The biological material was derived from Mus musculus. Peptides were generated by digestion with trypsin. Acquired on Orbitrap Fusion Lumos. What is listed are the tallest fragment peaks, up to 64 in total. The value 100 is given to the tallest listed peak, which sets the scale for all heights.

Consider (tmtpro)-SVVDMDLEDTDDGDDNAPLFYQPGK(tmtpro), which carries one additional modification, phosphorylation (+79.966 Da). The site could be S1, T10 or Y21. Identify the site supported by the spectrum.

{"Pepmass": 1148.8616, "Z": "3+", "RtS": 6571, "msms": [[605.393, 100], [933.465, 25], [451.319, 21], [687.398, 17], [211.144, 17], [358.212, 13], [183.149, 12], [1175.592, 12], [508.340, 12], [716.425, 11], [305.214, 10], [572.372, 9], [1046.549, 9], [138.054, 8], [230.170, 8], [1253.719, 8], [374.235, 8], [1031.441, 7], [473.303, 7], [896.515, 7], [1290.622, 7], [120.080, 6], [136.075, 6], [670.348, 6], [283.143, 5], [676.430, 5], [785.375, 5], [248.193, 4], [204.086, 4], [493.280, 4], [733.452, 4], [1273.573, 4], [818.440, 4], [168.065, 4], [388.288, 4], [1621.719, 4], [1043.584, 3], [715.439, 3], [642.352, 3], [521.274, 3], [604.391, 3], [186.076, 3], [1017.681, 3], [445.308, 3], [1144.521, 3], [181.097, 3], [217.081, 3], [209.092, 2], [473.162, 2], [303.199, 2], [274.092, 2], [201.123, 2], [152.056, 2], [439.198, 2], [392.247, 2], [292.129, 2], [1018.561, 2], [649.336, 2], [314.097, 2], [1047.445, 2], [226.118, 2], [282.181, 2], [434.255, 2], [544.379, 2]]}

The ions b3+ at 670.348, b4+ at 785.375 and b6+ at 1031.441 fit S1 and not T10. A fit to y5+ at 896.515, b6+ at 1031.441 and y8+ at 1253.719 is obtained with S1 and not with Y21. Localized to S1: (tmtpro)-S(ph)VVDMDLEDTDDGDDNAPLFYQPGK(tmtpro).

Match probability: 0.99
Identified fragments: 120.08 [imm(F)], 136.08 [imm(Y)], 183.15 [int PL-CO], 211.14 [int PL], 217.08 [int DT], 226.12 [int QP], 282.18 [int APL], 292.13 [int YQ], 303.20 [y3++], 305.21 [whole tag], 358.21 [int PLF], 439.20 [int FYQ], 451.32 [y1+], 473.30 [b2-H3PO4+], 508.34 [y2+], 521.27 [int PLFY], 572.37 [b3-H3PO4+], 605.39 [y3+], 642.35 [a3+], 649.34 [int PLFYQ], 670.35 [b3+], 687.40 [b4-H3PO4+], 715.44 [y4-H2O+], 716.43 [y4-NH3+], 733.45 [y4+], 785.38 [b4+], 818.44 [b5-H3PO4+], 896.52 [y5+], 933.47 [b6-H3PO4+], 1031.44 [b6+], 1043.58 [y6+], 1046.55 [b7-H3PO4+], 1144.52 [b7+], 1175.59 [b8-H3PO4+], 1253.72 [y8+], 1273.57 [b8+], 1290.62 [b9-H3PO4+], 1621.72 [b12-H3PO4+]